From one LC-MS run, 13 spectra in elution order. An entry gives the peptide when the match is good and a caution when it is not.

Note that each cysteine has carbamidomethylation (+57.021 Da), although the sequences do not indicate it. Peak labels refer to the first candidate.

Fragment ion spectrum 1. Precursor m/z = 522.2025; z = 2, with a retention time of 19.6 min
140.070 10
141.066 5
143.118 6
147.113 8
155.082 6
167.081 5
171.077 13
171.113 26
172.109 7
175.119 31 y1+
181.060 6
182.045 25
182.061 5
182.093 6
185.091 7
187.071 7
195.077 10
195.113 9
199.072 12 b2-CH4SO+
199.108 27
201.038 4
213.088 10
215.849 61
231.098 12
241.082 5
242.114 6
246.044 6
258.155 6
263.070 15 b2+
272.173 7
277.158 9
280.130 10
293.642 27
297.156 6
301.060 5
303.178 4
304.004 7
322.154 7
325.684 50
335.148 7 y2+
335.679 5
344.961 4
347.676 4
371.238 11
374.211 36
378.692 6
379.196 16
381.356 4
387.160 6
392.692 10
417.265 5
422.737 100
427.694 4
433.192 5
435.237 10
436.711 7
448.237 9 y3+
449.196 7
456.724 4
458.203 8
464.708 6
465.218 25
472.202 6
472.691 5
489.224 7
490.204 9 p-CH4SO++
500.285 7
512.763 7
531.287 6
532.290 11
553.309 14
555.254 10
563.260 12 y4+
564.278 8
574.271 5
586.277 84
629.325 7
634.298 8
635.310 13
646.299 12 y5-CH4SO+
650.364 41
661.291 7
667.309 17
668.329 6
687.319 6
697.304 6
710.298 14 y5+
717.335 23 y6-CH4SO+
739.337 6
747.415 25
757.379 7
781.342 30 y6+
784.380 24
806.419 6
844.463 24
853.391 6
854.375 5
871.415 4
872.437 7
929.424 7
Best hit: DM[+15.9949]AM[+15.9949]DICR
Assignment confidence: 0.90
Close rivals: nothing close
Modified residues: oxidation on M2 and oxidation on M4
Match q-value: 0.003

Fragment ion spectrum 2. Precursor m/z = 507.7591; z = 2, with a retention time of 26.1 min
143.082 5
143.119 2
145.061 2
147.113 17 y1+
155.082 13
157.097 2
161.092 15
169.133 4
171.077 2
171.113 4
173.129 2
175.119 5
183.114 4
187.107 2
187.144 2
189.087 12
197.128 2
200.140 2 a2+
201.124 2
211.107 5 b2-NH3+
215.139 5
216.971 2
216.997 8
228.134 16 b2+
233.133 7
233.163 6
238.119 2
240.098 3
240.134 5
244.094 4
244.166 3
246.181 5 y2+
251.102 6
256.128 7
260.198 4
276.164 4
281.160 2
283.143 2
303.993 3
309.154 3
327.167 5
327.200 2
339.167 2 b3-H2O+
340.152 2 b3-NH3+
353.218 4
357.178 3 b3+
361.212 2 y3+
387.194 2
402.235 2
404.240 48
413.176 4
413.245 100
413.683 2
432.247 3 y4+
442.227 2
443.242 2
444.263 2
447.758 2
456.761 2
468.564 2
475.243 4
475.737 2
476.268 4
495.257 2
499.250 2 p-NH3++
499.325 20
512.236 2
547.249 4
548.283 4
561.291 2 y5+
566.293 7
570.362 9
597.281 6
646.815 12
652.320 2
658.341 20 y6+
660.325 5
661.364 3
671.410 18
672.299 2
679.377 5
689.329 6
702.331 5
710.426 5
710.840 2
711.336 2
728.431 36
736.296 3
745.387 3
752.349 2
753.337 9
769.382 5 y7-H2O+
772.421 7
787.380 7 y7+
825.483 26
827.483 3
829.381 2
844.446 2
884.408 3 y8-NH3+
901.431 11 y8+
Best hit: INEPEADVK
Assignment confidence: 0.99
Close rivals: nothing close
Modified residues: none
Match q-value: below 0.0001

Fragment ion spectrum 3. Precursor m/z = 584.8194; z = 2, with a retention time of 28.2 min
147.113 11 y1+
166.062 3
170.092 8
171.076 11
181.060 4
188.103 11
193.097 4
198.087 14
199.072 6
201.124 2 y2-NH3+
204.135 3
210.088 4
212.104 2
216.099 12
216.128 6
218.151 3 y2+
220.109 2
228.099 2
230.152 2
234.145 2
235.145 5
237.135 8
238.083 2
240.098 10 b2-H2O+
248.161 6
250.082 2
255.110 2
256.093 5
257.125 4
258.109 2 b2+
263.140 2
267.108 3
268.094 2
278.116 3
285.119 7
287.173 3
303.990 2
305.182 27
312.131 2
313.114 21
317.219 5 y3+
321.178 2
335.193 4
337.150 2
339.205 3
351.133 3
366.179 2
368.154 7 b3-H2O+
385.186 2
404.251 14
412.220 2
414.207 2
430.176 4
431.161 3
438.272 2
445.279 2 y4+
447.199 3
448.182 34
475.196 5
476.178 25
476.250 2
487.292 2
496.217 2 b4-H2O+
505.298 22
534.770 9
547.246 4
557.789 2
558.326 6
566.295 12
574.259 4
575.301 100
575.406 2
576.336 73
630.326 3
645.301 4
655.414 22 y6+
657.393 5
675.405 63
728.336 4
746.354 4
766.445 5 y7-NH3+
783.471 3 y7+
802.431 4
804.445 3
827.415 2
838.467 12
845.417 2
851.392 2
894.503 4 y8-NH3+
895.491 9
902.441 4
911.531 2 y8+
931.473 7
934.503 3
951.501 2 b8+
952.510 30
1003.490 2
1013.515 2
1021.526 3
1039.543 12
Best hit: EQQQPLQVAK
Assignment confidence: 0.90
Close rivals: nothing close
Modified residues: none
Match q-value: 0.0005
Another precursor seems to contribute: QSGGYVATVGTK/2 at m/z 584.30, with b2+ 216.099, y2+ 248.161, y3+ 305.182, y4+ 404.251, y5+ 505.298, y6+ 576.336, y7+ 675.405, y8+ 838.467, y9+ 895.491, y10+ 952.510, y11+ 1039.543

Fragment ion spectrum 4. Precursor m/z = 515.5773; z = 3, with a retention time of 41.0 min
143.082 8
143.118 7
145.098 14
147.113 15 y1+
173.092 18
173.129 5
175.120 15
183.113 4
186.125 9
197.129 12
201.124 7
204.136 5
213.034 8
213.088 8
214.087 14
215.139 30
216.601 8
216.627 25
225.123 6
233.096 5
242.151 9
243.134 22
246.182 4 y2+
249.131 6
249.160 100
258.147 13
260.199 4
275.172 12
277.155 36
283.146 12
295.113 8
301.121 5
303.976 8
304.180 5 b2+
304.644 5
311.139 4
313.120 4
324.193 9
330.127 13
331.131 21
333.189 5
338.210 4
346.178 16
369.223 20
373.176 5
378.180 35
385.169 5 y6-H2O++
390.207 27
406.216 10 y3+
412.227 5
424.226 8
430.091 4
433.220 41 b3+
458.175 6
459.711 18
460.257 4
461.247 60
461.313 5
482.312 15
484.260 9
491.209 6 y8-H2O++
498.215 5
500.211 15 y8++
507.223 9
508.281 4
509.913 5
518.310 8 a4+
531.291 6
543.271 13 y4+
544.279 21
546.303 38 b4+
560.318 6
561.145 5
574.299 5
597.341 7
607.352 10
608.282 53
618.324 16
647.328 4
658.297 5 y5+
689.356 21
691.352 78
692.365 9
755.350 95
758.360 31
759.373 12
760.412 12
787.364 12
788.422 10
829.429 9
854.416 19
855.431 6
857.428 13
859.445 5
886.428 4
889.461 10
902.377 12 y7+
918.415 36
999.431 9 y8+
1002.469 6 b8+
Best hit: RFEIPDEDHCVK
Assignment confidence: 0.90
Close rivals: nothing close
Modified residues: only the fixed ones
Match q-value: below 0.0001
Another precursor seems to contribute: IYFM[+15.9949]AGASR/2 at m/z 516.25, with y1+ 175.120, b2+ 277.155, y3+ 333.189, y4+ 390.207, b3+ 424.226, y5+ 461.247, y6+ 608.282, y7+ 755.350, y8+ 918.415

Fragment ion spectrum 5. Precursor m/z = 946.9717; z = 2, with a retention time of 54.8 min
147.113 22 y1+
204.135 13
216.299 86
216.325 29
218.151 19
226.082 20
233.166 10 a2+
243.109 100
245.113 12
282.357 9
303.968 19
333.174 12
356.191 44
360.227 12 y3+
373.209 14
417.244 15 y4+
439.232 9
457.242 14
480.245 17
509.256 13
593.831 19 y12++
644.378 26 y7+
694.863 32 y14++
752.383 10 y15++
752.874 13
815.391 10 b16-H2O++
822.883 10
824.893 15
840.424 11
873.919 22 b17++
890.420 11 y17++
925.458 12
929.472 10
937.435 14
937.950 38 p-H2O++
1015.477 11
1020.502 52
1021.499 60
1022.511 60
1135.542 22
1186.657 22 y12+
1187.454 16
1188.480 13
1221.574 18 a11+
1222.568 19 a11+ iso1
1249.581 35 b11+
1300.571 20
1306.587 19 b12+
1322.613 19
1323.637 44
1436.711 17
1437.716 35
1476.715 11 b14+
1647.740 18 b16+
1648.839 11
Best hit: LFEDSDERGTVGGLGNVK
Assignment confidence: 0.99
Close rivals: nothing close
Modified residues: none
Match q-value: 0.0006

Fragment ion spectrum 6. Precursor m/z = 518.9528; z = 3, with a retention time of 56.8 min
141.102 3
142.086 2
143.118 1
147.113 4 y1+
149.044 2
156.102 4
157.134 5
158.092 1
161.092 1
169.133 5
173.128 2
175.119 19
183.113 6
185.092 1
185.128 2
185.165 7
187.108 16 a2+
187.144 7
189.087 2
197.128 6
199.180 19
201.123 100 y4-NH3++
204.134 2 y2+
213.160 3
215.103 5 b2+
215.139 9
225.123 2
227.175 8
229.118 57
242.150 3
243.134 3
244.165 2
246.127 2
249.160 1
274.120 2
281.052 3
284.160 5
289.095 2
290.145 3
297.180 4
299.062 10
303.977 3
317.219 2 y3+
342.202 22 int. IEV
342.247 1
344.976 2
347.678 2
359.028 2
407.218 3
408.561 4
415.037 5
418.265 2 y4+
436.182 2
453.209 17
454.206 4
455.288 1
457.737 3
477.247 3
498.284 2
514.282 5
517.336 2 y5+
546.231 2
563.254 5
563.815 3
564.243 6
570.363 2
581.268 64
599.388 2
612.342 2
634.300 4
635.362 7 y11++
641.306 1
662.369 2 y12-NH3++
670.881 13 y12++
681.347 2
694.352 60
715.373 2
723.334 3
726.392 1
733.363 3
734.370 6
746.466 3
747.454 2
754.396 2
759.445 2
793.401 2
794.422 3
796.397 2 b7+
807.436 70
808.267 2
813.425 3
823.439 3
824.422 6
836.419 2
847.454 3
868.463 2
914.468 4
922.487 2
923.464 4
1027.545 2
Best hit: DVAPRQEIEVTLGK
Assignment confidence: 0.99
Close rivals: nothing close
Modified residues: none
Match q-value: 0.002

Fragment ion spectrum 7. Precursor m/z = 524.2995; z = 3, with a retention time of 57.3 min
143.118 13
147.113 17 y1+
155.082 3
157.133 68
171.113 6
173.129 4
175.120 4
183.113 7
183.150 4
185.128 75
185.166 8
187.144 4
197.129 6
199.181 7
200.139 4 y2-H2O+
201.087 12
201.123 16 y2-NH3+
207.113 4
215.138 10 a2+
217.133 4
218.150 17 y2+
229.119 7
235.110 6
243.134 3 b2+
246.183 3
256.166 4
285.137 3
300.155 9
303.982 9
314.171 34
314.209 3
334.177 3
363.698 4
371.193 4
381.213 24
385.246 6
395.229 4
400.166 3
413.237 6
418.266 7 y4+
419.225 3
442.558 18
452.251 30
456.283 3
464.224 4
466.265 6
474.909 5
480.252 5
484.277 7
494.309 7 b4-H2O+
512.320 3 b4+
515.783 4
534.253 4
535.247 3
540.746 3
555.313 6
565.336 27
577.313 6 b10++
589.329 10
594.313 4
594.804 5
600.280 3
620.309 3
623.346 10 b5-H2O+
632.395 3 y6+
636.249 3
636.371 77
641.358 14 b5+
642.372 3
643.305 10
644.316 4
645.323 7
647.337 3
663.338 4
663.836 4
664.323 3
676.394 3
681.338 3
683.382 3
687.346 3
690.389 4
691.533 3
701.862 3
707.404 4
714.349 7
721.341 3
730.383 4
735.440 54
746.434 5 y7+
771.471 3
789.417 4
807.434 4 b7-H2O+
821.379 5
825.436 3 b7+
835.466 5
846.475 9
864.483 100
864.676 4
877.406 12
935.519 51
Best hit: ELRLEPSNTLTVAK
Assignment confidence: 0.90
Close rivals: nothing close
Modified residues: none
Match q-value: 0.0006

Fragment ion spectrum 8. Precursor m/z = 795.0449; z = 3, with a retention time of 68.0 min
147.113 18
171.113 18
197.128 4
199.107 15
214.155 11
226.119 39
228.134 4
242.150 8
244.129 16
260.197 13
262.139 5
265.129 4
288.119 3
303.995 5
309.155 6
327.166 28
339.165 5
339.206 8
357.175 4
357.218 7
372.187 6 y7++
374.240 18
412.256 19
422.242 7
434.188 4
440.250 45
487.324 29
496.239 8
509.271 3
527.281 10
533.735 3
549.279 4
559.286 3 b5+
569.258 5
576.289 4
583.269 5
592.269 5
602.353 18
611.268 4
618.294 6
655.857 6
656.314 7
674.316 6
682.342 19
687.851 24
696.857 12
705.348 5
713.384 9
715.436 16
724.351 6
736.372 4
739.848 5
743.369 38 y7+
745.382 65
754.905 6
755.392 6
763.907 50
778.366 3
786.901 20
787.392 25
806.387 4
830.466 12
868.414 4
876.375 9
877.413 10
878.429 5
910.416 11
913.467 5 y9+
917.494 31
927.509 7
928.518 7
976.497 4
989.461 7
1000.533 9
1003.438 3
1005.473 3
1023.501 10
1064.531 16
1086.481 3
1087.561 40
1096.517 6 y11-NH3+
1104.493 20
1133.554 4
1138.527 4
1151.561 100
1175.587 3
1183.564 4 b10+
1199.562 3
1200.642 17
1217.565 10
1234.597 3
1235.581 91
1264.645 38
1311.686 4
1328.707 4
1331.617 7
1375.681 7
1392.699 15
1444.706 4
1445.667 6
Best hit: FPQSVYQM[+15.9949]SVSEAAVPGEEVGR
Assignment confidence: 0.60
Close rivals: nothing close

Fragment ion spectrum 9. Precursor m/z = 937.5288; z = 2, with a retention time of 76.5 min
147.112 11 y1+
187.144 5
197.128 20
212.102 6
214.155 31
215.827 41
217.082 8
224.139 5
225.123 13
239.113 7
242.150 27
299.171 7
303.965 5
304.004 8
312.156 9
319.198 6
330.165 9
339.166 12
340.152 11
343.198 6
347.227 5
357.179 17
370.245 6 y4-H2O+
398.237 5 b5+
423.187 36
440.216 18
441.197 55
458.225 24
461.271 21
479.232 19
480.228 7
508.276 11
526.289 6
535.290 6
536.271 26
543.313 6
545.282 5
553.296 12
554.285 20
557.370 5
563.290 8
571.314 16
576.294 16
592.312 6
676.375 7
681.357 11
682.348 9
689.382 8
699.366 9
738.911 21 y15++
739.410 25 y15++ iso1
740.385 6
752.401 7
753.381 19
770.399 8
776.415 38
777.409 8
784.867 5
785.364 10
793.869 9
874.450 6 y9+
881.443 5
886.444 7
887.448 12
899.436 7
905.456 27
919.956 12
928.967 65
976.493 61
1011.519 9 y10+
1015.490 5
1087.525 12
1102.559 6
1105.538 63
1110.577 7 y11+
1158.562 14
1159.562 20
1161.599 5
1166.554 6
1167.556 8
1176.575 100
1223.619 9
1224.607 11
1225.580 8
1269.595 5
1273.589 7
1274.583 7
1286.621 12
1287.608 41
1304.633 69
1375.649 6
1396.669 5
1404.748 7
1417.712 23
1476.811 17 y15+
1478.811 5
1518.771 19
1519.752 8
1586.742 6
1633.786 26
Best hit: VAGGLPGVLVHTDAAQALGK
Assignment confidence: 0.90
Close rivals: nothing close
Modified residues: none
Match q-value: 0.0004
Another precursor seems to contribute: QLDTLQAEAESLDNTVK/2 at m/z 937.97, with b2+ 242.150, y3+ 347.227, b4+ 458.225, y4+ 461.271, y5+ 576.294, y6+ 689.382, b6+ 699.366, b7+ 770.399, y7+ 776.415, y8+ 905.456, y9+ 976.493, y10+ 1105.538, y11+ 1176.575, y12+ 1304.633, y13+ 1417.712, y15+ 1633.786

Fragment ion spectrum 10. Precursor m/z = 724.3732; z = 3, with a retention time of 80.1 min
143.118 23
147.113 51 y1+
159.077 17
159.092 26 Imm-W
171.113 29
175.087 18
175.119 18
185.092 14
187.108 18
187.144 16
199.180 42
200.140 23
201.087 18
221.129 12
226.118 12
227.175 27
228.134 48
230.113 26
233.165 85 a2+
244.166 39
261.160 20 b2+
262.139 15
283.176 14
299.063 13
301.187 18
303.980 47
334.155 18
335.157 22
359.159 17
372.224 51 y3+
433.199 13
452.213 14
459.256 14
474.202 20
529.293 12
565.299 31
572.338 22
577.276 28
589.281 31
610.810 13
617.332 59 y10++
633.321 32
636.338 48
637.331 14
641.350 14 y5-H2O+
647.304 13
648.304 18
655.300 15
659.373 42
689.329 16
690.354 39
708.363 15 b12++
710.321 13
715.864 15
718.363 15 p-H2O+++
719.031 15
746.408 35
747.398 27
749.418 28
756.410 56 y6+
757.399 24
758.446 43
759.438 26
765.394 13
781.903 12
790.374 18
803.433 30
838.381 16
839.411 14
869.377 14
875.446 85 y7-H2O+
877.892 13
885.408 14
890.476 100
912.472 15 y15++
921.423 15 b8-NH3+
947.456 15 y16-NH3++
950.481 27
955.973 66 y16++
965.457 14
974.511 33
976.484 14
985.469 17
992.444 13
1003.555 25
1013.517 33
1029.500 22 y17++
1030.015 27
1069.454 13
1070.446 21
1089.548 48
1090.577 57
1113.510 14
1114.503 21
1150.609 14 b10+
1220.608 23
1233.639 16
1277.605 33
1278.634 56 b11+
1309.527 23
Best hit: IFSFDGRDVLQHPTWPQK
Assignment confidence: 0.98
Close rivals: nothing close
Modified residues: none
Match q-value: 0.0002
Another precursor seems to contribute: VAGMDVELTVEER/2 at m/z 724.36, with b2+ 171.113, y1+ 175.119, b3+ 228.134, b5+ 474.202, y5+ 633.321, y6+ 746.408, y8+ 974.511, y9+ 1089.548, y11+ 1277.605

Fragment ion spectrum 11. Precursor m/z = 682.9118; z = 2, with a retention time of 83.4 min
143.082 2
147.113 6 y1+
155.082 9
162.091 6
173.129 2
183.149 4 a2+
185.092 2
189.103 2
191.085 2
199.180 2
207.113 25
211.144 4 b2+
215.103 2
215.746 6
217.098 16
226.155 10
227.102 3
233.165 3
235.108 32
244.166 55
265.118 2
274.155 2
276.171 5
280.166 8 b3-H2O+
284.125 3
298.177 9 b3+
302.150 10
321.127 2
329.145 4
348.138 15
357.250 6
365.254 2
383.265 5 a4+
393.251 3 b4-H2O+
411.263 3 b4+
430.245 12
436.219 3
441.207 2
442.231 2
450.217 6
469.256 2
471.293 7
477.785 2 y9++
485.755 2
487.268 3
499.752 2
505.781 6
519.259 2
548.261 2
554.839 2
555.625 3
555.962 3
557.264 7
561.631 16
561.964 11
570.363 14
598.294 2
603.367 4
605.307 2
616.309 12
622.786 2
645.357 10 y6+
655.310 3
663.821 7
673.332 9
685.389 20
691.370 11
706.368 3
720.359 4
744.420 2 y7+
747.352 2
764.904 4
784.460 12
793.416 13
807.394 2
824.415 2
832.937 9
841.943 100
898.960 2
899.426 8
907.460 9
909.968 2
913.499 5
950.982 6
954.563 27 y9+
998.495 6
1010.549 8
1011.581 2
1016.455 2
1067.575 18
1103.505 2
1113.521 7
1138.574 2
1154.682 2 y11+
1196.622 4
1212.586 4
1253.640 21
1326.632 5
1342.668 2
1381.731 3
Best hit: LPSIPLVPVSSQK
Assignment confidence: 0.90
Close rivals: nothing close
Modified residues: none
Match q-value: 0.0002
Another precursor seems to contribute: FSMPGFKGEGPEVDVNLPK/3 at m/z 683.34, with b2+ 235.108, y2+ 244.166, y3+ 357.250, y4+ 471.293, y5+ 570.363, y6+ 685.389, y7+ 784.460, y8+ 913.499, y9+ 1010.549, y10+ 1067.575, y11+ 1196.622, y12+ 1253.640, y13+ 1381.731

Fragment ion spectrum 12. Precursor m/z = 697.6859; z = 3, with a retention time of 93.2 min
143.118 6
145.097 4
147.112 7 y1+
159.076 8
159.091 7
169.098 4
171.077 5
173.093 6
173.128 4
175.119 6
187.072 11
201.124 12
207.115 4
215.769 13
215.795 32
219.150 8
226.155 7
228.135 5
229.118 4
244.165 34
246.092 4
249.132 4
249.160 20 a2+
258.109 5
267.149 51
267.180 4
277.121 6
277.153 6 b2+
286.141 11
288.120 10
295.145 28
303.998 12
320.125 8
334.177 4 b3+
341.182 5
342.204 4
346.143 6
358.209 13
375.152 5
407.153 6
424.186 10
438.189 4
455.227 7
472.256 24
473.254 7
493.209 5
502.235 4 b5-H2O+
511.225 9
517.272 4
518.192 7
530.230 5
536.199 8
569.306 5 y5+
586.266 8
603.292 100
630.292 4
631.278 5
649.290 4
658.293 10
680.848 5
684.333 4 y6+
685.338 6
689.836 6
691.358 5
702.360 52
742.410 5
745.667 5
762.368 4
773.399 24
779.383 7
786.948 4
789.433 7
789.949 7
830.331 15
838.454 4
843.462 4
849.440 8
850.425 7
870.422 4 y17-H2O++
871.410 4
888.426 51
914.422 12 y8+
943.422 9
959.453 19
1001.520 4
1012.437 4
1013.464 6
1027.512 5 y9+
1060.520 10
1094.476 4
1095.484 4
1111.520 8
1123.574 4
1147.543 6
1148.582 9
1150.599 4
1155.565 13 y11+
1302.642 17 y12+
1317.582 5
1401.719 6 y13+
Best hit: LYGADGLVFGALTEDGHIDK
Assignment confidence: 0.90
Close rivals: nothing close
Modified residues: none
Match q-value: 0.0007

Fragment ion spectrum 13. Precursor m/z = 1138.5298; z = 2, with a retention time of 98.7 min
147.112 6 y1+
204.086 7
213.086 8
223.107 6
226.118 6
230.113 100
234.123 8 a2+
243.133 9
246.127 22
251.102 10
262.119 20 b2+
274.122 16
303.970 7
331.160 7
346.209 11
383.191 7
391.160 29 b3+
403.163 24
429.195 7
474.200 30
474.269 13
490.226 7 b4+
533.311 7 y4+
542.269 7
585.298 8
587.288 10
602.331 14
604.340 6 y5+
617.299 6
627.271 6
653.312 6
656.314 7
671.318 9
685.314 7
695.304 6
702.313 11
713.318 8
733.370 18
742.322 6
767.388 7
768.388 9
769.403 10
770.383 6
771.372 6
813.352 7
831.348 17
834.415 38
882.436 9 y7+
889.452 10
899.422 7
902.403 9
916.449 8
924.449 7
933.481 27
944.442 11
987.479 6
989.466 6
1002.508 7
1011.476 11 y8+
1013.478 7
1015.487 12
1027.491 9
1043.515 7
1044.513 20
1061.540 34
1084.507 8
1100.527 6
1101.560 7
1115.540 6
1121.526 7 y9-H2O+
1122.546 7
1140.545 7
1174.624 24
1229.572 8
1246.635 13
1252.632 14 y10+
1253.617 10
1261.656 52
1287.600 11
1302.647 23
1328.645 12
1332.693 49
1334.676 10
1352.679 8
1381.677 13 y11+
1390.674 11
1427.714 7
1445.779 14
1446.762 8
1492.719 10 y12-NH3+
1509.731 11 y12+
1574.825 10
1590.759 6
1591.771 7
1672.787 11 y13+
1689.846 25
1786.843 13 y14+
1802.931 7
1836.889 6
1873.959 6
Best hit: NFEVNYQELQEDYACLLK
Assignment confidence: 0.90
Close rivals: nothing close
Modified residues: only the fixed ones
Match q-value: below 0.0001

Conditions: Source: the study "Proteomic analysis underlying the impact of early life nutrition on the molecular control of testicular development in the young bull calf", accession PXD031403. The sample comes from Bos taurus. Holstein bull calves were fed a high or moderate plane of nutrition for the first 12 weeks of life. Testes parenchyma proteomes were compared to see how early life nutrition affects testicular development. Experimental condition: material: testes parenchyma. The protein sample was treated with trypsin for digestion. Instrument and fragmentation method: Q Exactive, HCD.